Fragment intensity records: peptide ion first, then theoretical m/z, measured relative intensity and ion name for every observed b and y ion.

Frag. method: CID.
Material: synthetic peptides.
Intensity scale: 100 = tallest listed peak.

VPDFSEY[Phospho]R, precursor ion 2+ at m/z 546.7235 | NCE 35
(497.189,100%) y7++
(634.223,15%) y4
(418.149,13%) y2
(896.319,13%) y6
(781.292,8%) y5
(675.298,4%) b6
(993.371,4%) y7
(312.155,3%) b3
(448.663,3%) y6++
(459.224,3%) b4
(175.119,2%) y1
(197.128,2%) b2
(391.149,1%) y5++

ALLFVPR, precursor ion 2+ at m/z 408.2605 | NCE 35
(631.393,100%) y5
(518.309,77%) y4
(316.200,60%) y5++
(185.128,38%) b2
(298.213,35%) b3
(371.240,27%) y3
(445.281,14%) b4
(272.172,9%) y2
(372.742,8%) y6++
(544.349,7%) b5

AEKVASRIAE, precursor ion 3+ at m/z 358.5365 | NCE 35
(463.775,100%) b9++
(437.261,68%) y8++
(428.250,33%) b4
(148.060,26%) y1
(201.087,25%) b2
(501.783,21%) y9++
(575.315,11%) y5
(219.098,9%) y2
(250.147,9%) b5++
(371.714,7%) b7++
(323.680,5%) y6++
(329.182,5%) b3
(288.161,4%) y5++
(293.663,4%) b6++
(332.182,4%) y3
(488.283,4%) y4
(499.287,4%) b5
(646.352,2%) y6

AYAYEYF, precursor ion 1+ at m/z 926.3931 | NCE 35
(761.314,100%) b6
(598.251,32%) b5
(621.255,7%) y4
(469.208,5%) b4
(692.293,5%) y5
(855.356,3%) y6
(306.145,2%) b3
(329.150,2%) y2
(458.192,2%) y3

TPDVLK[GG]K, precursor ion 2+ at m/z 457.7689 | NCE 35
(407.245,100%) y6++
(502.335,42%) y3
(716.430,37%) y5
(199.108,19%) b2
(413.203,19%) b4
(601.403,18%) y4
(389.251,14%) y2
(314.135,13%) b3
(384.716,10%) b6++
(526.287,10%) b5
(358.719,6%) y5++
(768.425,6%) b6
(147.113,5%) y1
(813.483,3%) y6
(301.205,1%) y4++